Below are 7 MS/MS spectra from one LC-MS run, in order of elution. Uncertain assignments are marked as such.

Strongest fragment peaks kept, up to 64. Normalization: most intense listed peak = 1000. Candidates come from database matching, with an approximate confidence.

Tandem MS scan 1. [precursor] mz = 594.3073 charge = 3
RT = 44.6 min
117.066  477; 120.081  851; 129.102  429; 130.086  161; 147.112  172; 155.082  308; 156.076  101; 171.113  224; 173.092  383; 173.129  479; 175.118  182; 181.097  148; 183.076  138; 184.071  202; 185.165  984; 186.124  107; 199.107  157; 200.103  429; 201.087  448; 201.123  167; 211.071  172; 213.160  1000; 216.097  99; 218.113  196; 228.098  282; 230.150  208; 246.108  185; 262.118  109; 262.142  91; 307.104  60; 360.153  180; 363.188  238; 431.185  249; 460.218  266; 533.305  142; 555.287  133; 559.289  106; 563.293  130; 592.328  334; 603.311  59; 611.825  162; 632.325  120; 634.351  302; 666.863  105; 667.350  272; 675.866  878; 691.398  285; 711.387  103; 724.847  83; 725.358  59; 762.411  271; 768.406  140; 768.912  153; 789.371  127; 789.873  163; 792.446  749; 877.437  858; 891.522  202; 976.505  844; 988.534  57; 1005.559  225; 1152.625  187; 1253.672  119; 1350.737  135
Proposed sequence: (+57.02)-STGGAPTFNVTVTKTDK
ID confidence: favoured
Explained peaks: y(12)++ = 675.866 | Imm-F = 120.081 | y(7) = 792.446 | internal VT-CO = 173.129 | a(1) = 117.066 | y(1)-H2O = 129.102 | y(3)-H2O++ = 173.092 | y(5) = 592.328 | y(6) = 691.398 | b(2)-H2O = 228.098 | y(12)-NH3++ = 667.350 | internal PTFN = 460.218 | b(5) = 431.185 | y(3) = 363.188 | y(9) = 1005.559 | internal PT-CO = 171.113 | internal TK = 230.150 | y(8) = 891.522 | a(2) = 218.113 | y(10) = 1152.625 | b(2) = 246.108 | b(4) = 360.153 | y(1) = 147.112 | internal VT = 201.123 | y(1)-NH3 = 130.086 | internal PT = 199.107 | y(15)++ M+1 = 768.912 | internal PT-H2O = 181.097 | y(15)++ = 768.406 | y(12) = 1350.737 | y(11) = 1253.672 | internal FN = 262.118 | internal PTFNV = 559.289 | y(12)-H2O++ = 666.863 | y(13)++ = 711.387 | internal TGG = 216.097 | y(2) = 262.142 | y(9)-NH3 = 988.534

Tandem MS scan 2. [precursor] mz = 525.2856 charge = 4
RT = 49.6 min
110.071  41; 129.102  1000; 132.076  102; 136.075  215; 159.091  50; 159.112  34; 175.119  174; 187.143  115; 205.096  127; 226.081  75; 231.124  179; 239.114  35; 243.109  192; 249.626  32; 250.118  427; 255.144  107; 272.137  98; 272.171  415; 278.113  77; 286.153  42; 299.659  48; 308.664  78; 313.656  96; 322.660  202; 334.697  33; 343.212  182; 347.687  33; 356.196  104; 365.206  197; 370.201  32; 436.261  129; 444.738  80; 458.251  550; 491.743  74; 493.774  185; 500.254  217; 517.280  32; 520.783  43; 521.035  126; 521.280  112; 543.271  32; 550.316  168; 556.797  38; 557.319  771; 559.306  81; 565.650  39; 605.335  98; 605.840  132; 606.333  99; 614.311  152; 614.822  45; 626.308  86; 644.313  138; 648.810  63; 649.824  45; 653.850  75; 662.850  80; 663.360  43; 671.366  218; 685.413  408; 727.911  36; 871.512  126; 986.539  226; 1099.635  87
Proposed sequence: (+57.02)-GYKHTLNQIDSVKVWPR
ID confidence: favoured
Explained peaks: y(4) = 557.319 | y(3) = 458.251 | a(2) = 250.118 | y(2) = 272.171 | y(5) = 685.413 | y(8) = 986.539 | y(11)++ = 671.366 | b(8)++ = 500.254 | Imm-Y = 136.075 | b(5)++ = 322.660 | internal NQ = 243.109 | y(8)++ = 493.774 | y(5)++ = 343.212 | y(1) = 175.119 | y(9)++ = 550.316 | b(10)++ = 614.311 | b(5) = 644.313 | y(10)-NH3++ = 605.840 | y(7)++ = 436.261 | y(7) = 871.512 | precursor-NH3++++ = 521.035 | y(2)-NH3 = 255.144 | b(4)++ = 272.137 | y(10)-H2O++ = 605.335 | b(5)-H2O++ = 313.656 | y(9) = 1099.635 | b(5)-H2O = 626.308 | y(11)-NH3++ = 662.850 | b(2) = 278.113 | b(8)-NH3++ = 491.743 | Imm-W = 159.091 | precursor-H2O++++ = 520.783 | internal VW = 286.153 | Imm-H = 110.071 | b(9)++ = 556.797 | y(12)++ = 727.911 | internal HT = 239.114 | y(5)-NH3++ = 334.697 | b(6)-H2O++ = 370.201 | b(4) = 543.271

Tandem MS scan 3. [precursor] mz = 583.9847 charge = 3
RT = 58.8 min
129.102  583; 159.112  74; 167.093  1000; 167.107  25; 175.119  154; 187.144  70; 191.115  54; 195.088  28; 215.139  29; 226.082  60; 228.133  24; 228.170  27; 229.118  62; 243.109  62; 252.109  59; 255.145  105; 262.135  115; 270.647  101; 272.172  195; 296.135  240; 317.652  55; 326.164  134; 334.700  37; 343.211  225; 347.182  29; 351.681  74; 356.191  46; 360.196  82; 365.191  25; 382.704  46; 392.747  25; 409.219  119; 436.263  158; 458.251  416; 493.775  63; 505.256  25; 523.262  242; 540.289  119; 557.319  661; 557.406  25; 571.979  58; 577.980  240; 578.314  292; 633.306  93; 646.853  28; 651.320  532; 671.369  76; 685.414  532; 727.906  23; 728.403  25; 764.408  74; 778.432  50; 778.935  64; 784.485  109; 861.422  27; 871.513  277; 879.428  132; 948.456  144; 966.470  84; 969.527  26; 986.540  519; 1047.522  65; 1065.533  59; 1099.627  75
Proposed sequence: H(+57.02)TLNQIDSVKVWPR
ID confidence: favoured
Close rivals: (+57.02)-HTLNQIDSVKVWPR (outside chance)
The peaks do not settle the modification site.
Protein's organism: Bos taurus
Explained peaks under the best match: a(1) = 167.093 | y(4) = 557.319 | y(5) = 685.414 | b(5) = 651.320 | y(8) = 986.540 | y(3) = 458.251 | precursor-NH3+++ = 578.314 | y(7) = 871.513 | b(4) = 523.262 | b(2) = 296.135 | precursor-H2O+++ = 577.980 | y(5)++ = 343.211 | y(2) = 272.172 | y(7)++ = 436.263 | y(1) = 175.119 | b(8)-H2O = 948.456 | b(5)++ = 326.164 | b(7) = 879.428 | b(3) = 409.219 | y(4)-NH3 = 540.289 | b(4)++ = 262.135 | y(6) = 784.485 | y(2)-NH3 = 255.145 | y(4)-NH3++ = 270.647 | b(5)-H2O = 633.306 | b(8) = 966.470 | y(11)++ = 671.369 | y(9) = 1099.627 | b(6) = 764.408 | internal TL-CO = 187.144 | b(9)-H2O = 1047.522 | y(13)++ M+1 = 778.935 | y(8)++ = 493.775 | internal NQ = 243.109 | internal ID = 229.118 | b(9) = 1065.533 | b(5)-NH3++ = 317.652 | y(13)++ = 778.432 | b(6)++ = 382.704 | internal LNQ = 356.191 | y(5)-NH3++ = 334.700 | internal TL = 215.139 | b(11)++ = 646.853 | b(7)-H2O = 861.422 | internal VK = 228.170 | y(6)++ = 392.747 | y(12)++ M+1 = 728.403 | b(4)-H2O = 505.256 | internal LN = 228.133 | y(12)++ = 727.906

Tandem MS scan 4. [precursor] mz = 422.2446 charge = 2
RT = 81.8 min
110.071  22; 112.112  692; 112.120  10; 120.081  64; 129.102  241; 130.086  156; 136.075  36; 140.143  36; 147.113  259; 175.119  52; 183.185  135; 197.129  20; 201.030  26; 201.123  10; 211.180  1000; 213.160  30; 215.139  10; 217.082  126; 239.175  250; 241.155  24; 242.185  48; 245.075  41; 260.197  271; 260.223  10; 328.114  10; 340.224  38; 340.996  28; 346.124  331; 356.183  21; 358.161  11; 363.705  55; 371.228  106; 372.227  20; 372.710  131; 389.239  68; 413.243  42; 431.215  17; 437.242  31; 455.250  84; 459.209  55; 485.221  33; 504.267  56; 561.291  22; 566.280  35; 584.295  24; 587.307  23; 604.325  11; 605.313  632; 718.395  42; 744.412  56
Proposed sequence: (+26.02)-VLTDELK
ID confidence: favoured
Explained peaks: a(2) = 211.180 | y(5) = 605.313 | internal TDE = 346.124 | y(2) = 260.197 | y(1) = 147.113 | b(2) = 239.175 | y(1)-H2O = 129.102 | y(1)-NH3 = 130.086 | internal TD = 217.082 | y(3)-H2O = 371.228 | b(4) = 455.250 | y(3) = 389.239 | y(4) = 504.267 | internal LTDE = 459.209 | y(2)-H2O = 242.185 | precursor-H2O++ = 413.243 | y(6) = 718.395 | internal DE = 245.075 | b(3) = 340.224 | b(5)-H2O = 566.280 | b(4)-H2O = 437.242 | b(5) = 584.295 | y(5)-H2O = 587.307 | internal LT-H2O = 197.129 | internal DEL = 358.161 | internal LT = 215.139 | internal TDE-H2O = 328.114

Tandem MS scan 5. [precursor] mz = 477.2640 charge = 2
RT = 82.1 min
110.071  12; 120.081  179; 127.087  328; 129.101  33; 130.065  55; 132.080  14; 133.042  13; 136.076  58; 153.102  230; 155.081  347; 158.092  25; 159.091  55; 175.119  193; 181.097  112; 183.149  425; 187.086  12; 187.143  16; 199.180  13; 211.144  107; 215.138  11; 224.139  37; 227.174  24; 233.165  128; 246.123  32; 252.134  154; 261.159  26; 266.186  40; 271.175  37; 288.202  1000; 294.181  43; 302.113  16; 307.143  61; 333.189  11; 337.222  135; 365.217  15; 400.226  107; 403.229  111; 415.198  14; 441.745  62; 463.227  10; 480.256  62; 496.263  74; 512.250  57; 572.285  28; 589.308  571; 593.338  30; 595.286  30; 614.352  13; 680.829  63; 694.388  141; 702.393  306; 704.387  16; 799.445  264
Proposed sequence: (+26.02)-AGPIWDLR
ID confidence: favoured
Explained peaks: y(2) = 288.202 | y(4) = 589.308 | internal PI-CO = 183.149 | b(2) = 155.081 | a(2) = 127.087 | y(5) = 702.393 | y(6) = 799.445 | y(1) = 175.119 | b(3) = 252.134 | a(4) = 337.222 | y(3) = 403.229 | internal PI = 211.144 | y(6)++ = 400.226 | internal PIWD = 512.250 | Imm-W = 159.091 | y(2)-NH3 = 271.175 | a(3) = 224.139 | y(4)-NH3 = 572.285 | y(1)-NH3 = 158.092 | internal WD = 302.113 | b(4) = 365.217 | internal IWD = 415.198

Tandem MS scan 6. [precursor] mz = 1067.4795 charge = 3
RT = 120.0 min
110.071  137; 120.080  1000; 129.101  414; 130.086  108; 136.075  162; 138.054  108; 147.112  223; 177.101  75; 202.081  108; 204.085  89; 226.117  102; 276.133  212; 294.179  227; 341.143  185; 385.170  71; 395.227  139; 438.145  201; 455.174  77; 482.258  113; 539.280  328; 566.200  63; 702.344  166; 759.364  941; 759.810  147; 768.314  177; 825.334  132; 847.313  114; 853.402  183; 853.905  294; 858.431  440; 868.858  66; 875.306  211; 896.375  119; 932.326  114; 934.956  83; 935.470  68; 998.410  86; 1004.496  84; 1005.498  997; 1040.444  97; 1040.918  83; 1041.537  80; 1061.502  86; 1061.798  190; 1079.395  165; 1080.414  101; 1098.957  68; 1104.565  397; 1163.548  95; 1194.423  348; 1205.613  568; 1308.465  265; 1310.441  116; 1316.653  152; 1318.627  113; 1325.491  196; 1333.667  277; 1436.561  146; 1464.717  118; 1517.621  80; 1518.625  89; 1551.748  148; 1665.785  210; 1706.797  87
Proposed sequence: C(+39.99)FFQGDHGFDNKVNSMQTVFVGYGSTFK
ID confidence: favoured
Explained peaks: Imm-F = 120.080 | y(9) = 1005.498 | y(7) = 759.364 | y(11) = 1205.613 | y(8) = 858.431 | y(1)-H2O = 129.101 | y(10) = 1104.565 | b(10) = 1194.423 | y(5) = 539.280 | y(12) = 1333.667 | b(11) = 1308.465 | y(2) = 294.179 | y(1) = 147.112 | internal FQ = 276.133 | b(7) = 875.306 | y(15) = 1665.785 | b(3) = 438.145 | precursor-NH3+++ = 1061.798 | b(13)++ = 768.314 | y(6) = 702.344 | b(9) = 1079.395 | Imm-Y = 136.075 | y(12)-NH3 = 1316.653 | y(14) = 1551.748 | b(13)-NH3++ = 759.810 | b(12) = 1436.561 | y(3) = 395.227 | Imm-H = 110.071 | b(14)++ = 825.334 | y(13) = 1464.717 | a(7) = 847.313 | b(8) = 932.326 | y(4) = 482.258 | internal NS = 202.081 | y(1)-NH3 = 130.086 | y(21)++ = 1163.548 | b(13)-H2O M+1 = 1518.625 | y(19)++ = 1061.502 | b(17)++ = 998.410 | b(13)-H2O = 1517.621 | b(15)++ = 868.858 | b(4) = 566.200

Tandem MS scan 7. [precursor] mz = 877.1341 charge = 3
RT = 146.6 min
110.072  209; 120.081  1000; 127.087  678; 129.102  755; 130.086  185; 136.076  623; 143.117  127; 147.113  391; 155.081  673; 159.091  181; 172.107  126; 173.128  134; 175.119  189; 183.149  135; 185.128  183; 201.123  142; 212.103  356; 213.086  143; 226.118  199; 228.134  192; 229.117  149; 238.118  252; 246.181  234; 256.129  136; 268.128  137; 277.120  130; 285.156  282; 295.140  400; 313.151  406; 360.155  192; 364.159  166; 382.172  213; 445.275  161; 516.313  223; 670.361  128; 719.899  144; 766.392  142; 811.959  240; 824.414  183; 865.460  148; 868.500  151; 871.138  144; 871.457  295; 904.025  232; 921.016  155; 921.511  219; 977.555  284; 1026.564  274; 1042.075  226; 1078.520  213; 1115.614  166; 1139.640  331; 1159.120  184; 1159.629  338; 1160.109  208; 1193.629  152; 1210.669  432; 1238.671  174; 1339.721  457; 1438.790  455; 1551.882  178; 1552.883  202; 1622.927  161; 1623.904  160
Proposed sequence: GPGTSFEFALAIVEALN(-17.03)GKEVAAQVK
ID confidence: favoured
Explained peaks: Imm-F = 120.081 | y(1)-H2O = 129.102 | a(2) = 127.087 | b(2) = 155.081 | y(13) = 1339.721 | y(14) = 1438.790 | y(12) = 1210.669 | b(4) = 313.151 | b(4)-H2O = 295.140 | y(1) = 147.113 | b(3) = 212.103 | y(22)++ M+1 = 1159.629 | y(11) = 1139.640 | precursor-NH3+++ = 871.457 | y(19)++ = 977.555 | a(4) = 285.156 | y(10) = 1026.564 | internal PGT-H2O = 238.118 | y(16)++ = 811.959 | y(2) = 246.181 | y(18)++ = 904.025 | y(20)++ = 1042.075 | y(5) = 516.313 | b(11) = 1078.520 | b(5)-H2O = 382.172 | y(15) M+1 = 1552.883 | internal QV = 228.134 | y(1)-NH3 = 130.086 | y(22)++ = 1159.120 | internal AL = 185.128 | y(15) = 1551.882 | y(21)++ = 1115.614 | y(4) = 445.275 | y(17)++ = 868.500 | internal VE = 229.117 | precursor-H2O+++ = 871.138 | y(14)++ = 719.899 | internal VE-CO = 201.123 | internal LN(-17.03)G = 268.128 | internal PGT = 256.129 | internal FE = 277.120 | y(13)++ = 670.361

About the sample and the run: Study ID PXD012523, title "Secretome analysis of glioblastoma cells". The sample was obtained from Homo sapiens. Sample conditions: strain: LN308 glioblastoma cell line; material: conditioned medium (secretome); medium: serum-free DMEM; extract: ethanol-precipitated proteins, tryptic digest. Protease: trypsin. Instrument: Q Exactive, HCD.